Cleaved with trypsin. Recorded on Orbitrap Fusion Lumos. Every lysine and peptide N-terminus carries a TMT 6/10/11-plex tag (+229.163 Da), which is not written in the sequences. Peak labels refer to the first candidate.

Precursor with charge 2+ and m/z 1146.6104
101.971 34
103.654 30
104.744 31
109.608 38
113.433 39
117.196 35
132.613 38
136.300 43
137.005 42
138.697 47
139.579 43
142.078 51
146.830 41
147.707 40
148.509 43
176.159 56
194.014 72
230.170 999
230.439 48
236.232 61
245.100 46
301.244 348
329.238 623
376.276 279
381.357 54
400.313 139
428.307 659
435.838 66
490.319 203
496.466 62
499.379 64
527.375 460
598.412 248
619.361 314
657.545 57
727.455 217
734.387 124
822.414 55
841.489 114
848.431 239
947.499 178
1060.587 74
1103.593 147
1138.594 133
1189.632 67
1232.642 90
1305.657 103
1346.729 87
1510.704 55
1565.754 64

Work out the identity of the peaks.
- intact tag, 230.17
- a1, 301.24
- b1, 329.24
- y1, 376.28
- a2, 400.31
- b2, 428.31
- y2, 490.32
- a3, 499.38
- b3, 527.38
- b4, 598.41
- y3, 619.36
- b5, 727.46
- y4, 734.39
- y5, 848.43
- y6, 947.50
- y7, 1060.59
- b8, 1103.59
- y8, 1189.63
- b9, 1232.64
- y11, 1565.75

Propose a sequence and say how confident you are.
VVVAENFDEIVNDENK, 99%

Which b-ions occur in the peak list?
b1, b2, b3, b4, b5, b8 and b9.

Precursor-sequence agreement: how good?
Against the calculated m/z of 1146.6098, the error is +0.5 ppm.